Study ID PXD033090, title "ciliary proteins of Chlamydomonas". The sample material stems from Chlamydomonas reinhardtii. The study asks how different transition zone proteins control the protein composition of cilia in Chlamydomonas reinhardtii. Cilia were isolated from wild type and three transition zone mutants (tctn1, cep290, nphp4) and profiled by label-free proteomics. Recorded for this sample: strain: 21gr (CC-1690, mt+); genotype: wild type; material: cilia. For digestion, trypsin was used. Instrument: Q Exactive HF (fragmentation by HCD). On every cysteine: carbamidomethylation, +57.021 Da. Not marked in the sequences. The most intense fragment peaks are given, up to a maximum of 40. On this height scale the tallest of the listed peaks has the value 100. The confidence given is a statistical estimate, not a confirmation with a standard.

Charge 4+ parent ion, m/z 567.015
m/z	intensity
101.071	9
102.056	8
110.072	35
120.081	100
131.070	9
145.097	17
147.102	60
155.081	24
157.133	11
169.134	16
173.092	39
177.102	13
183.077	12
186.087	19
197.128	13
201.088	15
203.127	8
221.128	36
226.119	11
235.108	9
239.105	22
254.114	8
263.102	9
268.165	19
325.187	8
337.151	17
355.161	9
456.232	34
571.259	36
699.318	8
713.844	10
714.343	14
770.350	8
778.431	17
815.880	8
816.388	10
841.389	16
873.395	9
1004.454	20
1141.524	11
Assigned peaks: 456.23: y4 | 571.26: y5 | 699.32: y6 | 770.35: y7 | 841.39: y8 | 1004.45: y9 | 1141.52: y10 | 713.84: y13++ | 815.88: y15++ | 873.40: y16++ | 201.09: b2 | 183.08: b2-H2O | 254.11: b3-H2O | 355.16: b4-H2O | 102.06: a1 | 173.09: a2 | 235.11: int YA | 263.10: int FD | 101.07: imm. Q | 110.07: imm. H | 120.08: imm. F | 714.34: y13++ iso1 | 816.39: y15++ iso1
Sequences that fit:
1) EAATFDGFTALHYAAQN(+0.98)GHSR: 0.98
PTMs: deamidation on N17
Formula: C99H141N29O33
Calculated mass: 2264.0247 Da
Intensity explained: 58%
Cleavages seen: 11 of 20
Protein: Uncharacterized protein (CHLRE_17g746697v5, A0A2K3CS38)
Location: 258-278
Taxon: Chlamydomonas reinhardtii
Order not shown by the fragments: E1-A2, A3-F5, G7-F8, T9-L11, G18-R21